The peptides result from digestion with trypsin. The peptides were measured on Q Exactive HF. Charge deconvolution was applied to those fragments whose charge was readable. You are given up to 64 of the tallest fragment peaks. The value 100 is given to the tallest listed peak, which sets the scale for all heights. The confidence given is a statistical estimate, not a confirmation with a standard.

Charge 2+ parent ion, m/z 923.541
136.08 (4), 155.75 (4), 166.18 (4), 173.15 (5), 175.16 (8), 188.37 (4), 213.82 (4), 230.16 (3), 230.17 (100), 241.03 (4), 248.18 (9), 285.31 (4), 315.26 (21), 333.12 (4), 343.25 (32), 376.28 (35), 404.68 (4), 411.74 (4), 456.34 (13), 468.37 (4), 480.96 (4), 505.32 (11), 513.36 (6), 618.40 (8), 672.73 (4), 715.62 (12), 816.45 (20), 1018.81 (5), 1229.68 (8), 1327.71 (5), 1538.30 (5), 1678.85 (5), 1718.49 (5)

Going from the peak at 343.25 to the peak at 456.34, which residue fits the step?
That is a gap of 113.09, so it matches leucine or isoleucine (L/I) (residue mass 113.08).

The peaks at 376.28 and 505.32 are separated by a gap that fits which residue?
The peaks are 129.04 apart, matching glutamate (E) with residue mass 129.04.

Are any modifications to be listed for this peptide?
Yes. Mods: a TMT 6/10/11-plex tag on the N-terminus and a TMT 6/10/11-plex tag on K13.

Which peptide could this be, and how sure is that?
[TMT6plex]-LLGMGDIEGLIEK[TMT6plex]
Confidence in the match: 99%
Competing matches: nothing close

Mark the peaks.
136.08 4 unknown
155.75 4 unknown
166.18 4 unknown
173.15 5 unknown
175.16 8 unknown
188.37 4 unknown
213.82 4 unknown
230.16 3 unknown
230.17 100 tag ion
241.03 4 unknown
248.18 9 unknown
285.31 4 unknown
315.26 21 a1
333.12 4 unknown
343.25 32 b1
376.28 35 y1
404.68 4 unknown
411.74 4 unknown
456.34 13 b2
468.37 4 unknown
480.96 4 unknown
505.32 11 y2
513.36 6 b3
618.40 8 y3
672.73 4 unknown
715.62 12 unknown
816.45 20 b6
1018.81 5 unknown
1229.68 8 unknown
1327.71 5 unknown
1538.30 5 unknown
1678.85 5 unknown
1718.49 5 unknown